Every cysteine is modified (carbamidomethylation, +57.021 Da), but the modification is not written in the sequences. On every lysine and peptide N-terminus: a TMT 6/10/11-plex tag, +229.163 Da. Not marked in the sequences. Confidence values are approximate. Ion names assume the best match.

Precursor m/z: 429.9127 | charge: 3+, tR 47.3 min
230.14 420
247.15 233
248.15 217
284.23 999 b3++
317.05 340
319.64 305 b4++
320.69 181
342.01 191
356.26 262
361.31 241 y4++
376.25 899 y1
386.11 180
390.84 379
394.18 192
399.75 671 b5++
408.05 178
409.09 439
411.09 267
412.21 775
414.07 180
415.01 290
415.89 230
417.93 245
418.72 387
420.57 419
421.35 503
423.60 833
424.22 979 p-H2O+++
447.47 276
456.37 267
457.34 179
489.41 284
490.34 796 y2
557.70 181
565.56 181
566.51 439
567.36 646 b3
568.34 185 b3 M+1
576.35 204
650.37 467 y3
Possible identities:
1) SIHACNK 99%
PTMs: only the fixed ones | Formula: C49[13C]8H96N14[15N]2O15S | Explained intensity: 40% | Backbone bonds with an ion: 4 of 6 | Protein match: Low-density lipoprotein receptor-related protein 5 (LRP5, O75197) | Protein positions: 259-265 | Organism: Homo sapiens | Neutral mass: 1286.716 Da | Order taken from the database: S1-H3

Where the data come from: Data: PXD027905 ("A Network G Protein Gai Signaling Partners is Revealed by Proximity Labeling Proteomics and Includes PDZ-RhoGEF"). Species sampled: Homo sapiens. enzyme=trypsin. Measured on Orbitrap Fusion (CID). The fragment scans are low resolution (about ±0.5 m/z).